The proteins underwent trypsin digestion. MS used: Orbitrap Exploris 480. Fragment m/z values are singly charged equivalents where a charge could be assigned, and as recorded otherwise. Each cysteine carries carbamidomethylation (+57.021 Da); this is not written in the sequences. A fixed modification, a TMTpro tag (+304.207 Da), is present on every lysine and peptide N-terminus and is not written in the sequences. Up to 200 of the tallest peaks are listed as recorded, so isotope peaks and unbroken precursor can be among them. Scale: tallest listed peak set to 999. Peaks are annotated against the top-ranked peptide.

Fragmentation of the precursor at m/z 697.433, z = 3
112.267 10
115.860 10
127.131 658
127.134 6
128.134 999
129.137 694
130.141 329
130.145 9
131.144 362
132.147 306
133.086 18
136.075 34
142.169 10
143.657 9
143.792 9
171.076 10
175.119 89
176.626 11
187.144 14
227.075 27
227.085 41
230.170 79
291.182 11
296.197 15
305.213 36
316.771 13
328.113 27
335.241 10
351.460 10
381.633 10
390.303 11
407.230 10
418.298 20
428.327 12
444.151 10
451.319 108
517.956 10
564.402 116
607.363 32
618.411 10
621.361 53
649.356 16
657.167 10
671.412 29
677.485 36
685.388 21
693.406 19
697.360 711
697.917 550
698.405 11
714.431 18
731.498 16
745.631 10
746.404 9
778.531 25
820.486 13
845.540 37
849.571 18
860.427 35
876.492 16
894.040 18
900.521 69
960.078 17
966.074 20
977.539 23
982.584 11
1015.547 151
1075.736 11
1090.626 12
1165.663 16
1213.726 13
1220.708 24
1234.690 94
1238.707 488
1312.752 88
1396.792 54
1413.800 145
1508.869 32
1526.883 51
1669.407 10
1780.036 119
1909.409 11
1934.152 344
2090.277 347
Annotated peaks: reporter 127.131, reporter 127.134, reporter 128.134, reporter 129.137, reporter 130.141, reporter 130.145, reporter 131.144, reporter 132.147, cleaved tag 305.213, PDD internal 328.113, y1 451.319, y2 564.402, b8^2 621.361, b3-NH3 671.412, y3 677.485, y4 778.531, b12^2 820.486, y5 849.571, b5 900.521, b6 1015.547, y7 1075.736, b9 1312.752, b10 1413.800, b11-H2O 1508.869, b11 1526.883, prec 2090.277
Peptide candidates:
1) NLRPDDLLATILK: 0.98
Calculated mass: 2089.2756 Da
Share of listed intensity explained: 59%
Bonds covered: 7 of 12
Neutral mass: 2089.277 Da